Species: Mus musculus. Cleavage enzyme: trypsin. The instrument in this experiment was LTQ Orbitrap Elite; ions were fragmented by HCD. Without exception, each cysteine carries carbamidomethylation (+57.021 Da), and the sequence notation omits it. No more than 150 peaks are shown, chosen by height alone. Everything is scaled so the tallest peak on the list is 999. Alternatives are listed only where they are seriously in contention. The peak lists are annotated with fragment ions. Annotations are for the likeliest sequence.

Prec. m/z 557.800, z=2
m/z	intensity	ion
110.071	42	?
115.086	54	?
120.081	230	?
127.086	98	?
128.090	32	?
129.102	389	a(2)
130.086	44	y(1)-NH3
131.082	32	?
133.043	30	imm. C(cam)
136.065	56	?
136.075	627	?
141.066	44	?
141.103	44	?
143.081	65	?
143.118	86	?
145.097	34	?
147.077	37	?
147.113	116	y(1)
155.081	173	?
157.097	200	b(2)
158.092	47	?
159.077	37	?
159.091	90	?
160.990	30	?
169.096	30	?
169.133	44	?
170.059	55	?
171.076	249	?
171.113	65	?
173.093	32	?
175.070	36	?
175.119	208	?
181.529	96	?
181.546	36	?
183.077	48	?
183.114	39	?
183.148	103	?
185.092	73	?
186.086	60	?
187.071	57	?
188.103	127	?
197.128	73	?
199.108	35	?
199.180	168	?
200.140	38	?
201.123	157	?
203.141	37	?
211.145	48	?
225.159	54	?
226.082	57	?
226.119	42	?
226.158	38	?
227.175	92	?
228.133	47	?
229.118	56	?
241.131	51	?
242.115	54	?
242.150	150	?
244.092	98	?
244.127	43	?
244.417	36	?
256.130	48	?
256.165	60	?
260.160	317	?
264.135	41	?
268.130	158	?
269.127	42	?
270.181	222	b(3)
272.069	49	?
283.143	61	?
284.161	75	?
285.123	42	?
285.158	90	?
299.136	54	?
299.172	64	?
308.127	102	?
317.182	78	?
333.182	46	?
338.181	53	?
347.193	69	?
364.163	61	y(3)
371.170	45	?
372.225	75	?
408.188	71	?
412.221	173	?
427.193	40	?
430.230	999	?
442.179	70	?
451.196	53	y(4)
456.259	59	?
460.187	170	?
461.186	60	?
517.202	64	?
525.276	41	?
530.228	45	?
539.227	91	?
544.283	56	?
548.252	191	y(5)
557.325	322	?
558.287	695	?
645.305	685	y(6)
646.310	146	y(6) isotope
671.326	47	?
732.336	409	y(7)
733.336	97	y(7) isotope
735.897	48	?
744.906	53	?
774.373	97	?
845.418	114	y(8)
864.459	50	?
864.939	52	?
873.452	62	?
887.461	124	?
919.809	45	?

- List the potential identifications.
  {"GVIISPPSCGK": "99%"}

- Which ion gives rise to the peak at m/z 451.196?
  At m/z 451.196 the ion is y(4), which denotes the last 4 residues (SCGK), charge 1+.

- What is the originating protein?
  Sushi, von Willebrand factor type A, EGF and pentraxin domain-containing protein 1 (Svep1, A2AVA0), residues 507 to 517.